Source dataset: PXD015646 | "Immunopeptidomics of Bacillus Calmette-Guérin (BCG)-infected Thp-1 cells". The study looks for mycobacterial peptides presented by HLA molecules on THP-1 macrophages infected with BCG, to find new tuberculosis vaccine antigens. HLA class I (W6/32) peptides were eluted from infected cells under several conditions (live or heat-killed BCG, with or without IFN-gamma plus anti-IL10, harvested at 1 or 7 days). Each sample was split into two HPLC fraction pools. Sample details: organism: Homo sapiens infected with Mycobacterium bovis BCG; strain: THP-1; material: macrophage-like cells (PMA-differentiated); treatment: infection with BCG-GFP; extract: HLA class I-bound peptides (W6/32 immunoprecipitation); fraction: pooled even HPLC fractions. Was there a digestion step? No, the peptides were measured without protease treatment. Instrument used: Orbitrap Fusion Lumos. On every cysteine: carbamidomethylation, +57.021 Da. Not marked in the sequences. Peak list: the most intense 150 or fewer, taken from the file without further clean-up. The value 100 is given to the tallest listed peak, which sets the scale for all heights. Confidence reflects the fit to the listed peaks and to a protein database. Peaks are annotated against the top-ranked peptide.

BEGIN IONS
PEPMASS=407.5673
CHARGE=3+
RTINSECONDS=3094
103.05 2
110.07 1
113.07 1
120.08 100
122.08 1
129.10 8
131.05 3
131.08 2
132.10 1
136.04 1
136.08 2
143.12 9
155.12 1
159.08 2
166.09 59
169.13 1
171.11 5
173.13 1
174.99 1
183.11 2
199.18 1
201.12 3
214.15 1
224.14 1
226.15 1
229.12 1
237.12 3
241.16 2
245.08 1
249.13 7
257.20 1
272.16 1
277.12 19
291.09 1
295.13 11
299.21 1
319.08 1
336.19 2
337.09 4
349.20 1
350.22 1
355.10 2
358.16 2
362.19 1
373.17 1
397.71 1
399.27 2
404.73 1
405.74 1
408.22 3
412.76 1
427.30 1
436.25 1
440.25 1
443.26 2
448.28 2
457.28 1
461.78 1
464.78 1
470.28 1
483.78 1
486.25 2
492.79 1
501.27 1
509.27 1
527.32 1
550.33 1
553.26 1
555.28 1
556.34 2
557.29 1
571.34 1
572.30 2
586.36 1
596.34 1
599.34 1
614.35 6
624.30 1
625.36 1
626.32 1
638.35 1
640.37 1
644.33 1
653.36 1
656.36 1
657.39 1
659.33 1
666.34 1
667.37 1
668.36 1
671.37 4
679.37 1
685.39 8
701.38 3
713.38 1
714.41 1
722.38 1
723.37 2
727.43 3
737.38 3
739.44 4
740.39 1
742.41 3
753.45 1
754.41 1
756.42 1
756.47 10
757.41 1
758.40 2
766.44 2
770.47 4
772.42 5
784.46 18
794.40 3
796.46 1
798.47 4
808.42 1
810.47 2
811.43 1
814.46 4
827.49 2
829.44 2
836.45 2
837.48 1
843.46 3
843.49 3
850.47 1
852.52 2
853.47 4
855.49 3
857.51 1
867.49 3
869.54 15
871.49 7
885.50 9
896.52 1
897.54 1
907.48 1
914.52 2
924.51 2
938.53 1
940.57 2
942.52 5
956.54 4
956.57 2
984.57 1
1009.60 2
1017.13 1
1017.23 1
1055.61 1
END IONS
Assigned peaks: 120.08 = immonium F, 131.08 = internal SA-CO, 143.12 = a2, 159.08 = internal SA, 166.09 = y1, 171.11 = b2, 173.13 = internal IS-CO, 183.11 = internal IS-H2O, 201.12 = internal IS, 214.15 = b4^2+, 229.12 = internal DL, 237.12 = y2, 245.08 = internal ED, 257.20 = internal KK, 272.16 = internal ISA, 299.21 = b3, 336.19 = b6^2+, 358.16 = internal EDL, 373.17 = internal KED, 427.30 = b4, 457.28 = internal AKKE, 483.78 = b9-H2O^2+, 486.25 = internal KEDL, 492.79 = b9^2+, 501.27 = internal KKED, 556.34 = b5, 653.36 = b6-H2O, 671.37 = b6, 766.44 = b7-H2O, 784.46 = b7, 794.40 = y7, 869.54 = a8, 897.54 = b8, 956.57 = a9, 984.57 = b9, 1055.61 = b10
Assignment: VAKKEDLISAF
Confidence: secure, 99%
Other possibilities: none close
Modifications: none
Precursor error: -1.0 ppm
Share of listed intensity explained: 51%
Bonds covered: 9 of 10
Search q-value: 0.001
From protein: Ribosome maturation protein SBDS (SBDS, Q9Y3A5)
Protein positions: 65-75